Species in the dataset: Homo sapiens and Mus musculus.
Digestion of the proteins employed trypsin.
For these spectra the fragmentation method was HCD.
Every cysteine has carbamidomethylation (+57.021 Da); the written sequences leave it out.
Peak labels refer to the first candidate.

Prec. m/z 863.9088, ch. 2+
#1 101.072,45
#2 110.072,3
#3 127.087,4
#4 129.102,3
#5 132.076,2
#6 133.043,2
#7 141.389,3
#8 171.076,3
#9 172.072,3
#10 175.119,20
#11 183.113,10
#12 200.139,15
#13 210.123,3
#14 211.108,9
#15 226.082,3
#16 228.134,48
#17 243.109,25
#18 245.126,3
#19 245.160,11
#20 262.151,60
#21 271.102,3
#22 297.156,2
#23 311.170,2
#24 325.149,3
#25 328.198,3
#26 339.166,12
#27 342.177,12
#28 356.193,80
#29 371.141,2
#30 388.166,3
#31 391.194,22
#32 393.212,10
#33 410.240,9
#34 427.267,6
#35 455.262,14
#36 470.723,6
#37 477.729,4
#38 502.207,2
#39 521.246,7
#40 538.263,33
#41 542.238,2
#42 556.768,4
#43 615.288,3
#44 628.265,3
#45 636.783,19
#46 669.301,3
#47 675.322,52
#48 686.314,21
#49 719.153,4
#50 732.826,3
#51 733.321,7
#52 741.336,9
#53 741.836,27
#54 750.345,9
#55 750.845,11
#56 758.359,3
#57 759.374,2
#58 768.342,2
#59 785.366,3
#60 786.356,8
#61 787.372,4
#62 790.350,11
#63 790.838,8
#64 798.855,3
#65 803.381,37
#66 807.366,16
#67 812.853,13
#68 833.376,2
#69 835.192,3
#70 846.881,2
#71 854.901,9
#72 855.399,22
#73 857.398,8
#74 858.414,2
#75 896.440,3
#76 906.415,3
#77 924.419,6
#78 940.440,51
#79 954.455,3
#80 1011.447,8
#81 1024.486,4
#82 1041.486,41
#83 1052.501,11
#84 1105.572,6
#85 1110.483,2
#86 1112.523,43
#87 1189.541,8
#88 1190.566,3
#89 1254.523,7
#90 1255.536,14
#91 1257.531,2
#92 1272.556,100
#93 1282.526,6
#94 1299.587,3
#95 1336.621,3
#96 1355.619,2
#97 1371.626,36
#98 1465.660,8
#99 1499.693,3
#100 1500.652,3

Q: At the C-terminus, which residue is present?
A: Residue: arginine (R).

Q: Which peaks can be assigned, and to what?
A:
| m/z | ion |
|---|---|
| 101.07 | imm(Q) |
| 110.07 | imm(H) |
| 133.04 | imm(C(cam)) |
| 175.12 | y1 |
| 200.14 | a2 |
| 210.12 | b2-H2O |
| 211.11 | b2-NH3 |
| 228.13 | b2 |
| 243.11 | NQ internal |
| 245.13 | y2-NH3 |
| 262.15 | y2 |
| 328.20 | a3 |
| 339.17 | b3-NH3 |
| 342.18 | NQV internal |
| 356.19 | b3 |
| 388.17 | QVC internal |
| 391.19 | y3 |
| 427.27 | a4 |
| 455.26 | b4 |
| 470.72 | y7++ |
| 502.21 | NQVC internal |
| 521.25 | y8++ |
| 538.26 | y4 |
| 542.24 | QHFE internal |
| 556.77 | y9++ |
| 615.29 | b5 |
| 628.27 | y10-NH3++ |
| 636.78 | y10++ |
| 669.30 | b6-NH3 |
| 675.32 | y5 |
| 686.31 | y11++ |
| 741.34 | y12-H2O++ |
| 741.84 | y12-NH3++ |
| 750.35 | y12++ |
| 750.85 | y12++ M+1 |
| 768.34 | b13-NH3++ |
| 785.37 | y6-H2O |
| 786.36 | y6-NH3 |
| 787.37 | b7 |
| 798.86 | y13-NH3++ |
| 803.38 | y6 |
| 807.37 | y13++ |
| 854.90 | parent-H2O++ |
| 855.40 | parent-NH3++ |
| 940.44 | y7 |
| 1041.49 | y8 |
| 1052.50 | b9 |
| 1112.52 | y9 |
| 1189.54 | b10 |
| 1255.54 | y10-NH3 |
| 1272.56 | y10 |
| 1336.62 | b11 |
| 1371.63 | y11 |
| 1465.66 | b12 |
| 1499.69 | y12 |

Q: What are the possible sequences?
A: LNQVCATHQHFESR - very high, 99%

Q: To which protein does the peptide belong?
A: Unconventional myosin-Ib (MYO1B, O43795, Homo sapiens), residues 479 to 492 (other genes whose proteins hold it: 1).